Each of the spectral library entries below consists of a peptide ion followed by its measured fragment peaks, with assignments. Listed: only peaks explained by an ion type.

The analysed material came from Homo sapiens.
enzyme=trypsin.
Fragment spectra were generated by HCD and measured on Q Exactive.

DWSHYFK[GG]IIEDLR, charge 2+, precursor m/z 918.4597
<peaks>
(110.072 518) <Imm-H>
(120.081 223) <Imm-F>
(136.076 246) <Imm-Y>
(158.093 42) <y1-17>
(159.092 122) <Imm-W>
(175.119 276) <y1>
(197.104 59) <internal-SH-28>
(199.181 77) <internal-II-28>
(201.124 89) <internal-DL-28>
(225.099 158) <internal-SH>
(227.176 121) <internal-II>
(229.119 80) <internal-DL>
(271.177 46) <y2-17>
(273.135 54) <internal-HY-28>
(274.119 114) <a2>
(288.204 1000) <y2>
(301.130 59) <internal-HY>
(302.114 72) <b2>
(388.163 90) <internal-SHY>
(403.231 64) <y3>
(498.208 75) <a4>
(508.196 77) <b4-18>
(526.205 119) <b4>
(532.275 68) <y4>
(645.361 87) <y5>
(689.270 98) <b5>
(724.392 102) <y10(2+)>
(758.444 103) <y6>
(767.906 65) <y11(2+)>
(1000.581 107) <y7>
(1147.653 223) <y8>
(1310.717 199) <y9>
</peaks>
P(correct): 99%

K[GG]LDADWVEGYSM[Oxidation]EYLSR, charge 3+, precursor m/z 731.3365
<peaks>
(102.056 188) <Imm-E>
(136.076 1000) <Imm-Y>
(158.093 57) <y1-17>
(159.092 633) <Imm-W>
(173.129 91) <internal-LS-28>
(175.119 310) <y1>
(187.072 83) <internal-DA>
(193.098 159) <internal-GY-28>
(201.124 148) <internal-LS>
(221.092 60) <internal-GY>
(229.119 143) <internal-LD>
(235.075 78) <internal-SM[Oxidation]>
(245.126 51) <y2-17>
(262.152 368) <y2>
(277.085 57) <internal-M[Oxidation]E>
(328.235 74) <a2>
(356.230 117) <b2>
(364.118 52) <internal-SM[Oxidation]E>
(375.236 302) <y3>
(419.210 69) <y7-64(2+)>
(451.209 67) <y7(2+)>
(471.256 79) <b3>
(538.300 374) <y4>
(542.297 59) <b4>
(639.310 55) <b5-18>
(649.333 58) <y5-18>
(657.323 258) <b5>
(667.343 314) <y5>
(750.380 135) <y6-64>
(814.377 134) <y6>
(825.387 53) <b6-18>
(837.412 372) <y7-64>
(843.401 500) <b6>
(901.410 302) <y7>
(942.467 138) <b7>
(1000.477 66) <y8-64>
(1057.499 271) <y9-64>
(1064.474 60) <y8>
(1121.497 150) <y9>
(1186.539 188) <y10-64>
(1250.536 96) <y10>
</peaks>
P(correct): 99%